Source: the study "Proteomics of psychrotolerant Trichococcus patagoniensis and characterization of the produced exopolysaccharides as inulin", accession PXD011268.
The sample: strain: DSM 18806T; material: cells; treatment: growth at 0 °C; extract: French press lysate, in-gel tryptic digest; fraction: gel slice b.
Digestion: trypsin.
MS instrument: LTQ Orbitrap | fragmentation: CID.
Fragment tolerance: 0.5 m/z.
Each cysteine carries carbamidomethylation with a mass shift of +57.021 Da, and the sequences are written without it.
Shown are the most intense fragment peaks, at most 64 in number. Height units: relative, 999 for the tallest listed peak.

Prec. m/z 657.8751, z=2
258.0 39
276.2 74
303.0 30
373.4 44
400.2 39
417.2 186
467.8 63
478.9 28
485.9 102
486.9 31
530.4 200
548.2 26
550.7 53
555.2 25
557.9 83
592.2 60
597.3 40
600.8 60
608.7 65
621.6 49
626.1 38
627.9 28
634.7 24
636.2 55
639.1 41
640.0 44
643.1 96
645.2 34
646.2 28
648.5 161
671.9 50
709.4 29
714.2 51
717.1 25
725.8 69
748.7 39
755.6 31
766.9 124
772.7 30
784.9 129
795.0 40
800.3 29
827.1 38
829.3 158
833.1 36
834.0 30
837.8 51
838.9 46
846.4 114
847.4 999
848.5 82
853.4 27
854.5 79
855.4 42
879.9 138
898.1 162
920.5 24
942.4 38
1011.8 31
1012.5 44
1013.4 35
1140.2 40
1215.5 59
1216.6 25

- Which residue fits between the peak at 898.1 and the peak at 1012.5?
  The residue matching the gap of 114.4 is asparagine (N), residue mass 114.0.

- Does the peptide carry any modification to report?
  No reportable modification.

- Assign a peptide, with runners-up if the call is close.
  #1 TSIAIDAIINQR	secure

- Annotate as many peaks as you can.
  303.0 (y2), 417.2 (y3), 485.9 (b5), 486.9 (b5+i), 530.4 (y4), 626.1 (y5-17), 643.1 (y5), 648.5 (precursor-18^2), 714.2 (y6), 829.3 (y7), 898.1 (b9), 942.4 (y8), 1012.5 (b10)